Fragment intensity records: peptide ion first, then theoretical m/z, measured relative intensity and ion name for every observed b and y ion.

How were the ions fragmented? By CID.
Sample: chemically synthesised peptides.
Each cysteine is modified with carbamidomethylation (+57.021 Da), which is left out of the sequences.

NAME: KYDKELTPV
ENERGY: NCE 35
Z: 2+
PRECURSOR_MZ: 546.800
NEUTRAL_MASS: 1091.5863
# Ion m/z	rel_int	assignment
215.139	60.3	y(2)
292.166	2.3	b(2)
316.187	8.5	y(3)
343.708	0.1	y(6)^2
389.211	0.9	b(6)^2
401.221	0.1	y(7)^2
407.193	4.9	b(3)
429.271	0.4	y(4)
439.735	1.0	b(7)^2
482.753	0.2	y(8)^2
488.261	11.4	b(8)^2
535.287	3.2	b(4)
558.313	0.2	y(5)
664.330	1.5	b(5)
686.408	5.3	y(6)
777.414	12.1	b(6)
801.435	12.0	y(7)
878.462	100.0	b(7)
964.499	31.5	y(8)
975.515	0.1	b(8)
$$$$

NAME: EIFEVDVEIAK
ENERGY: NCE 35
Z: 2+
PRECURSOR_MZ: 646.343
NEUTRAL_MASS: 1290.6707
# Ion m/z	rel_int	assignment
218.150	4.7	y(2)
243.134	8.8	b(2)
280.176	0.1	y(5)^2
331.234	6.9	y(3)
387.224	0.4	y(7)^2
390.202	4.5	b(3)
451.745	1.6	y(8)^2
460.277	21.0	y(4)
519.245	9.2	b(4)
525.279	51.2	y(9)^2
559.345	13.3	y(5)
581.821	4.8	y(10)^2
618.313	29.9	b(5)
674.372	100.0	y(6)
733.340	2.2	b(6)
773.440	72.5	y(7)
832.409	3.6	b(7)
902.483	33.4	y(8)
961.451	2.6	b(8)
1049.551	44.0	y(9)
1074.535	2.8	b(9)
1145.573	2.8	b(10)
1162.635	1.6	y(10)
$$$$

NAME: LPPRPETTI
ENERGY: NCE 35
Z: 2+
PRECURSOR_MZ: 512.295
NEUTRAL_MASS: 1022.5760
# Ion m/z	rel_int	assignment
211.144	19.2	b(2)
233.150	3.4	y(2)
308.197	0.4	b(3)
334.197	0.8	y(3)
345.700	0.2	b(6)^2
358.701	0.1	y(6)^2
396.224	0.7	b(7)^2
407.227	7.2	y(7)^2
446.748	28.8	b(8)^2
455.753	90.2	y(8)^2
463.240	0.1	y(4)
464.298	7.1	b(4)
560.293	6.4	y(5)
561.351	1.7	b(5)
690.393	3.0	b(6)
716.394	1.8	y(6)
791.441	5.0	b(7)
813.446	100.0	y(7)
892.489	5.0	b(8)
910.499	3.1	y(8)
$$$$

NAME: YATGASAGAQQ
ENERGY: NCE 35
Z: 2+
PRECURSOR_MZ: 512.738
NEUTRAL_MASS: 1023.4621
# Ion m/z	rel_int	assignment
147.076	1.9	y(1)
235.108	3.1	b(2)
275.135	6.8	y(2)
336.155	13.6	b(3)
346.172	3.4	y(3)
393.177	2.0	b(4)
403.194	20.4	y(4)
464.214	100.0	b(5)
474.231	18.4	y(5)
551.246	18.9	b(6)
561.263	83.0	y(6)
622.283	26.0	b(7)
632.300	2.6	y(7)
679.305	5.9	b(8)
689.321	15.5	y(8)
750.342	15.3	b(9)
790.369	1.4	y(9)
861.406	3.9	y(10)
878.400	38.6	b(10)
$$$$

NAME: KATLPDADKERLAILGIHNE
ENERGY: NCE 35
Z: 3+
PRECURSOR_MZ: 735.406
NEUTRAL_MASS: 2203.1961
# Ion m/z	rel_int	assignment
256.166	0.5	b(5)^2
256.627	0.5	y(4)^2
262.103	3.0	y(2)
285.138	0.7	y(5)^2
301.187	1.2	b(3)
349.198	0.4	b(7)^2
398.222	1.4	y(7)^2
399.162	15.1	y(3)
406.711	0.1	b(8)^2
414.271	7.7	b(4)
490.282	1.5	y(9)^2
511.324	0.4	b(5)
512.246	3.9	y(4)
535.280	1.5	b(10)^2
568.333	6.0	y(10)^2
569.268	10.2	y(5)
613.330	7.5	b(11)^2
626.351	11.8	b(6)
632.854	6.0	y(11)^2
669.872	7.1	b(12)^2
682.352	14.3	y(6)
696.902	22.9	y(12)^2
697.388	20.3	b(7)
705.391	6.4	b(13)^2
754.415	3.2	y(13)^2
761.933	12.3	b(14)^2
789.934	28.0	y(14)^2
795.436	6.3	y(7)
812.415	15.6	b(8)
818.475	16.6	b(15)^2
846.986	12.2	b(16)^2
847.447	12.6	y(15)^2
866.473	5.3	y(8)
895.973	100.0	y(16)^2
903.528	71.8	b(17)^2
940.510	8.7	b(9)
952.515	19.5	y(17)^2
972.057	20.6	b(18)^2
979.557	29.6	y(9)
1003.039	43.9	y(18)^2
1029.079	18.2	b(19)^2
1038.558	45.5	y(19)^2
1069.552	1.5	b(10)
1135.658	2.6	y(10)
1225.654	2.8	b(11)
1264.701	0.5	y(11)
1338.738	0.2	b(12)
1392.796	7.7	y(12)
1409.775	0.3	b(13)
1507.823	1.3	y(13)
1578.860	0.1	y(14)
1790.940	0.1	y(16)
1806.048	0.1	b(17)
$$$$

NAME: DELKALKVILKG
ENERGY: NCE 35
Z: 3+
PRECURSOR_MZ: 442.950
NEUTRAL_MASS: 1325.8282
# Ion m/z	rel_int	assignment
159.113	0.1	y(3)^2
204.134	16.5	y(2)
215.655	1.1	y(4)^2
245.077	52.2	b(2)
265.189	25.5	y(5)^2
279.150	0.3	b(5)^2
317.218	36.3	y(3)
329.237	13.1	y(6)^2
358.161	6.8	b(3)
385.779	3.8	y(7)^2
399.740	7.7	b(7)^2
421.297	19.5	y(8)^2
430.302	62.7	y(4)
449.274	12.4	b(8)^2
485.345	20.6	y(9)^2
486.256	22.2	b(4)
505.816	10.8	b(9)^2
529.371	70.1	y(5)
541.887	100.0	y(10)^2
557.293	8.6	b(5)
562.358	10.9	b(10)^2
606.408	4.0	y(11)^2
626.405	10.4	b(11)^2
657.466	5.6	y(6)
670.377	37.5	b(6)
770.550	2.5	y(7)
798.472	20.7	b(7)
841.587	8.6	y(8)
897.540	1.8	b(8)
969.682	0.1	y(9)
1010.624	1.7	b(9)
1082.766	0.1	y(10)
1123.708	0.5	b(10)
$$$$

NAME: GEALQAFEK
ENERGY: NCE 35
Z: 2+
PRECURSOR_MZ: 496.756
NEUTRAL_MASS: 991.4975
# Ion m/z	rel_int	assignment
187.071	42.9	b(2)
247.634	0.1	y(4)^2
258.108	48.0	b(3)
276.155	15.9	y(2)
368.205	2.3	y(6)^2
371.193	28.2	b(4)
403.724	39.3	y(7)^2
423.224	24.9	y(3)
468.245	1.8	y(8)^2
494.261	1.1	y(4)
499.251	7.3	b(5)
570.288	14.1	b(6)
622.320	88.8	y(5)
717.357	11.2	b(7)
735.404	50.6	y(6)
806.441	100.0	y(7)
846.399	20.3	b(8)
935.483	0.1	y(8)
$$$$

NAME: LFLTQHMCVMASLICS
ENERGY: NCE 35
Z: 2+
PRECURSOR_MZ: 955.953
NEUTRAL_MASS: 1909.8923
# Ion m/z	rel_int	assignment
266.081	0.6	y(2)
374.244	1.8	b(3)
379.165	16.7	y(3)
475.292	3.7	b(4)
492.249	6.1	y(4)
516.244	7.4	b(8)^2
565.778	1.8	b(9)^2
579.281	19.1	y(5)
603.350	2.5	b(5)
631.298	1.8	b(10)^2
650.318	13.1	y(6)
666.817	5.3	b(11)^2
710.333	6.9	b(12)^2
740.409	8.1	b(6)
766.875	38.3	b(13)^2
769.335	9.8	y(13)^2
781.358	30.5	y(7)
825.877	18.7	y(14)^2
871.449	15.2	b(7)
880.427	17.7	y(8)
899.411	3.8	y(15)^2
1031.480	11.4	b(8)
1040.457	9.8	y(9)
1130.549	48.3	b(9)
1171.498	7.6	y(10)
1261.589	50.1	b(10)
1308.557	10.4	y(11)
1332.626	70.6	b(11)
1419.658	24.9	b(12)
1436.615	5.5	y(12)
1532.742	44.7	b(13)
1537.663	6.6	y(13)
1645.826	100.0	b(14)
1650.747	1.3	y(14)
$$$$

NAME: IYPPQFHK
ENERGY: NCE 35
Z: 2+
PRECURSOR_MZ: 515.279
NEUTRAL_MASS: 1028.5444
# Ion m/z	rel_int	assignment
147.113	0.4	y(1)
277.155	16.3	b(2)
280.153	0.2	y(4)^2
284.172	0.4	y(2)
328.679	0.4	y(5)^2
374.207	1.0	b(3)
377.206	100.0	y(6)^2
431.240	0.8	y(3)
442.227	0.5	b(7)^2
458.737	4.4	y(7)^2
471.260	4.5	b(4)
559.299	0.5	y(4)
599.319	0.7	b(5)
656.352	4.1	y(5)
746.387	0.3	b(6)
753.404	61.8	y(6)
883.446	1.7	b(7)
916.468	0.3	y(7)
$$$$

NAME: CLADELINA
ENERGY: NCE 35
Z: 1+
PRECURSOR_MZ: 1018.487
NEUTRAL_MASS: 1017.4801
# Ion m/z	rel_int	assignment
317.182	3.2	y(3)
345.159	1.1	b(3)
460.186	15.8	b(4)
559.309	2.3	y(5)
589.229	5.4	b(5)
674.336	19.4	y(6)
702.313	56.1	b(6)
815.397	100.0	b(7)
858.457	8.9	y(8)
929.440	50.5	b(8)
$$$$

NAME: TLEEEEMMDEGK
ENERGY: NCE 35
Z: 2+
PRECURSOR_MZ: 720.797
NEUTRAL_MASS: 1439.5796
# Ion m/z	rel_int	assignment
204.134	1.3	y(2)
215.139	9.2	b(2)
333.177	8.7	y(3)
344.182	9.4	b(3)
420.167	0.6	y(7)^2
448.204	41.4	y(4)
473.224	11.6	b(4)
484.689	0.9	y(8)^2
579.244	37.9	y(5)
602.267	11.8	b(5)
613.731	16.7	y(10)^2
670.273	6.4	y(11)^2
710.285	40.0	y(6)
731.309	5.3	b(6)
839.327	42.1	y(7)
862.350	24.6	b(7)
968.370	39.7	y(8)
993.390	16.4	b(8)
1097.413	52.6	y(9)
1108.417	11.9	b(9)
1226.455	100.0	y(10)
1237.460	13.3	b(10)
1294.481	5.8	b(11)
1339.539	0.4	y(11)
$$$$

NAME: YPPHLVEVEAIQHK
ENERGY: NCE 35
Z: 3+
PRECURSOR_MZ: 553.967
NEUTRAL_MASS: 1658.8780
# Ion m/z	rel_int	assignment
248.121	0.8	b(4)^2
261.123	4.7	b(2)
263.161	0.4	y(4)^2
284.172	1.4	y(2)
298.679	1.2	y(5)^2
354.197	1.6	b(6)^2
358.176	1.1	b(3)
363.201	1.1	y(6)^2
412.735	13.5	y(7)^2
418.719	1.1	b(7)^2
468.253	1.9	b(8)^2
477.256	1.4	y(8)^2
495.235	2.9	b(4)
525.314	8.2	y(4)
532.774	7.9	b(9)^2
568.293	1.3	b(10)^2
583.332	3.4	y(10)^2
596.352	4.6	y(5)
608.319	2.5	b(5)
651.862	5.4	y(11)^2
688.864	1.9	b(12)^2
700.388	100.0	y(12)^2
707.388	3.3	b(6)
725.394	3.6	y(6)
748.915	11.9	y(13)^2
757.394	4.3	b(13)^2
824.462	4.3	y(7)
836.430	1.5	b(7)
935.499	1.1	b(8)
953.505	1.0	y(8)
1052.573	0.7	y(9)
1064.541	0.5	b(9)
1135.578	0.4	b(10)
1165.658	0.7	y(10)
1248.662	0.1	b(11)
1376.721	0.1	b(12)
$$$$

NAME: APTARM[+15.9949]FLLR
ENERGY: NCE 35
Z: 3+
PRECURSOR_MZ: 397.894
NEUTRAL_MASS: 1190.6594
# Ion m/z	rel_int	assignment
169.097	18.2	b(2)
175.119	1.3	y(1)
201.147	1.1	y(3)^2
249.145	0.9	b(5)^2
270.145	2.0	b(3)
274.681	0.7	y(4)^2
288.203	5.8	y(2)
322.663	2.1	b(6)^2
341.182	1.1	b(4)
348.199	1.3	y(5)^2
401.287	1.3	y(3)
426.250	6.7	y(6)^2
452.739	3.7	b(8)^2
461.768	29.7	y(7)^2
497.283	0.7	b(5)
509.281	1.0	b(9)^2
512.292	100.0	y(8)^2
548.355	2.8	y(4)
560.818	41.8	y(9)^2
644.318	0.2	b(6)
695.391	0.6	y(5)
791.387	0.1	b(7)
904.471	0.1	b(8)
1017.555	0.1	b(9)
$$$$

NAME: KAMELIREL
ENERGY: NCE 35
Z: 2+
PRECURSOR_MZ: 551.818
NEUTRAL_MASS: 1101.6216
# Ion m/z	rel_int	assignment
200.139	6.7	b(2)
261.145	4.0	y(2)
287.157	0.6	b(5)^2
322.211	0.2	y(5)^2
331.180	5.3	b(3)
386.732	0.7	y(6)^2
417.246	29.7	y(3)
421.749	11.6	b(7)^2
452.252	2.6	y(7)^2
460.222	8.4	b(4)
486.271	40.7	b(8)^2
530.330	43.8	y(4)
573.307	10.2	b(5)
643.414	51.5	y(5)
686.391	12.8	b(6)
772.456	47.4	y(6)
842.492	4.2	b(7)
903.497	85.4	y(7)
971.534	2.1	b(8)
974.534	100.0	y(8)
$$$$